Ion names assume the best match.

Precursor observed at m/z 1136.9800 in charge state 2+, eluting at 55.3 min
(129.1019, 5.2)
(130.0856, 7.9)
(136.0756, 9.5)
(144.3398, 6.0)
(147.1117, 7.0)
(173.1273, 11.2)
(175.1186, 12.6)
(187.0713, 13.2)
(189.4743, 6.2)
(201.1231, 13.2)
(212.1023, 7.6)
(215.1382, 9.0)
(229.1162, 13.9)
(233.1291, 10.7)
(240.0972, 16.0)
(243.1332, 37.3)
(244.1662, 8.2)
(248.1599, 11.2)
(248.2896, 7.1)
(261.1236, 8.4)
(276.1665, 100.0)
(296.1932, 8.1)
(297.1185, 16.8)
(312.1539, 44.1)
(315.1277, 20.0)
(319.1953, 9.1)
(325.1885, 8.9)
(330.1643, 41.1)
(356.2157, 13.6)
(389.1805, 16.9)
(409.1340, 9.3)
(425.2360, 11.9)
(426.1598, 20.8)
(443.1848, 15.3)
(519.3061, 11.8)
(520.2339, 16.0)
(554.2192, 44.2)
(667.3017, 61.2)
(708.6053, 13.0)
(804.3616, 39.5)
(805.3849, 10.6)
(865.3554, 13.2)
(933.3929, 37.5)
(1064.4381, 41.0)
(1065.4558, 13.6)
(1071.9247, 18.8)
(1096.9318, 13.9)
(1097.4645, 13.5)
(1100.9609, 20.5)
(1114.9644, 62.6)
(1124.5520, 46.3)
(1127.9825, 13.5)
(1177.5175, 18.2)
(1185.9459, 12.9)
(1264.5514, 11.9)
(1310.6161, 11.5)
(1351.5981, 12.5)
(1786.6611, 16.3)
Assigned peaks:
- y1 +R, 175.1186
- y2 +T, 276.1665
- y4 +ED, 520.2339
- y5 +F, 667.3017
- y6 +H, 804.3616
- y7 +E, 933.3929
- y8 +M, 1064.4381
- y9 +L, 1177.5175
- y10 +S, 1264.5514
- y11 +S, 1351.5981
- a1, 129.1019
- parent-H2O^2, 1127.9825
Putative peptide: [Carbamyl]-LTIGC[Carbamidomethyl]SSC[Carbamidomethyl]SSLMEHFEDTR [almost certain]
PTMs: carbamylation on the N-terminus, carbamidomethylation on C5 and carbamidomethylation on C8
Elemental formula: C91H145N27O35S3
Monoisotopic mass: 2271.9559 Da
Explained intensity: 33%
From protein: HAUS augmin-like complex subunit 7 (HAUS7, Q99871)
Residues: 140-158
Organism: Homo sapiens

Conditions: The sample originates from Homo sapiens. These are HCD spectra.